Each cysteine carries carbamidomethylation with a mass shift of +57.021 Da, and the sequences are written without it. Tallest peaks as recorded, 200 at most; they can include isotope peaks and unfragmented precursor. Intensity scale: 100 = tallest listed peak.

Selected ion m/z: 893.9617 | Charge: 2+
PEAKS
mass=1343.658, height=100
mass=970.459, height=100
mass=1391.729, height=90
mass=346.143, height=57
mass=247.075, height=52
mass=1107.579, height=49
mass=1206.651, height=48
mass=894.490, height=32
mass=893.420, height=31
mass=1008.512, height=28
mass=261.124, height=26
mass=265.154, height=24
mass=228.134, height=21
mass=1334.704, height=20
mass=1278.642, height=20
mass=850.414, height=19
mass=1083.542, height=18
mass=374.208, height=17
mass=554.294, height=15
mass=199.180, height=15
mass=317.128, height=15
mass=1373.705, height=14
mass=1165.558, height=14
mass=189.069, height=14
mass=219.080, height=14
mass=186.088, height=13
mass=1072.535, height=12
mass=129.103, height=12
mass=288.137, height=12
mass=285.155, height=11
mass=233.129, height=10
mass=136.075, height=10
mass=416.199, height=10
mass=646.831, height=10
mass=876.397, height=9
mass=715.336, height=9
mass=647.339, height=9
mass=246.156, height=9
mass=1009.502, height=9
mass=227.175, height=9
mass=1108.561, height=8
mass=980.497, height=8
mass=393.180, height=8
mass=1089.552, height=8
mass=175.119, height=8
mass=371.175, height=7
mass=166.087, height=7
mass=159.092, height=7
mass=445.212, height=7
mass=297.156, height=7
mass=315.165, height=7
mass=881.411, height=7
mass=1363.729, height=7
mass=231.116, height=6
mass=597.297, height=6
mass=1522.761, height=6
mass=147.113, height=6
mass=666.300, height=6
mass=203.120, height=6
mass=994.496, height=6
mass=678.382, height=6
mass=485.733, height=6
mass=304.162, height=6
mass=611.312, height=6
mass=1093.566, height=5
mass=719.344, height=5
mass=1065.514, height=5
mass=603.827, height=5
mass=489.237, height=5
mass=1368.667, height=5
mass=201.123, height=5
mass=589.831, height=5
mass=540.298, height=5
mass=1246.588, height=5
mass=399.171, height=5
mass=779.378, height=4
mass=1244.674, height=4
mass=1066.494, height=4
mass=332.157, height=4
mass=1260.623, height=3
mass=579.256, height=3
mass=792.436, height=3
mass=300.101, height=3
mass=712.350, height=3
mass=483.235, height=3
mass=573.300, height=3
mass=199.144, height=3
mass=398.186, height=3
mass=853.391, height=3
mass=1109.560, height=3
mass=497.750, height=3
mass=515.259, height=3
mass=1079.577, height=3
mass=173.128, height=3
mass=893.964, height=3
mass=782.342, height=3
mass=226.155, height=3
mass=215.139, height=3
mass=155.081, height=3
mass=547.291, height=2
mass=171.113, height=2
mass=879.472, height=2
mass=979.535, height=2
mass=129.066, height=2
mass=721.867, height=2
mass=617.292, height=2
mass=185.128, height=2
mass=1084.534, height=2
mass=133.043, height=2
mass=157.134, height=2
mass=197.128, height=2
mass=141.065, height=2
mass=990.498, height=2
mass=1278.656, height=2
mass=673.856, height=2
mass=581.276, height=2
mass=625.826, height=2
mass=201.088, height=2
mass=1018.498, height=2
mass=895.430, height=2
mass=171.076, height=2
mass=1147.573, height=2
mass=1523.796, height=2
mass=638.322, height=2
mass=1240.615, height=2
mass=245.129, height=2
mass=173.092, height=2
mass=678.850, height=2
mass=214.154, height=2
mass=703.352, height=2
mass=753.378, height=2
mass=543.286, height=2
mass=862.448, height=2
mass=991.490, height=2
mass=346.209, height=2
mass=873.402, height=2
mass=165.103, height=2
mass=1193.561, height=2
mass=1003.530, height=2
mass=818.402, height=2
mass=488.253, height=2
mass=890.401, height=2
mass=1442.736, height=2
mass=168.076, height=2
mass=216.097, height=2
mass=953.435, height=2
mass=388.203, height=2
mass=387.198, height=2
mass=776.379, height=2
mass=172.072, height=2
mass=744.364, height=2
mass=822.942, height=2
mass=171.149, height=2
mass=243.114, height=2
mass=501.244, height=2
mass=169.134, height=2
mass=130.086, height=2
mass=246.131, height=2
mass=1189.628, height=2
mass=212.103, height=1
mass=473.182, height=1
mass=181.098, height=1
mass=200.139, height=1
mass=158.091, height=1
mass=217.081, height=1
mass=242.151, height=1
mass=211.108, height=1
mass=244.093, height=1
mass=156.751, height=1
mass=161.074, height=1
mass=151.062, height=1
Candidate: ILGSGIHNSEVVQGMVF 99%
Modifications: none
Calculated monoisotopic mass: 1785.9084 Da
Precursor error: +0.3 ppm
Matched intensity: 29%
Cleavages seen: 11 of 16
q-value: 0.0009
Protein match: T-complex protein 1 subunit theta (NEMVEDRAFT_v1g244189, A7SBU6)
Protein positions: 206-222
Precursor neutral mass: 1785.909 Da
Peptide ends: one end was not made by the enzyme
Order taken from the database: G3-I6, H7-N8
Labelled peaks:
166.087 y1
199.180 a2
227.175 b2
265.154 y2
285.155 VQG internal
288.137 GMV internal
315.165 LGSG internal
317.128 QGM internal
416.199 VQGM internal
554.294 b11++
581.276 y5
603.827 b12++
753.378 b15-NH3++
792.436 b8
862.448 b9-NH3
879.472 b9
893.964 precursor++
990.498 b10-H2O
991.490 b10-NH3
1008.512 b10
1079.577 a11
1107.579 b11
1189.628 b12-NH3
1206.651 b12
1246.588 y11
1334.704 b13
1363.729 a14
1373.705 b14-H2O
1391.729 b14
1522.761 b15

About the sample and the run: The sample was taken from Nematostella vectensis. The proteins underwent trypsin digestion. Source instrument: Q Exactive. Where isotope peaks gave a fragment's charge, it was converted to its singly charged m/z.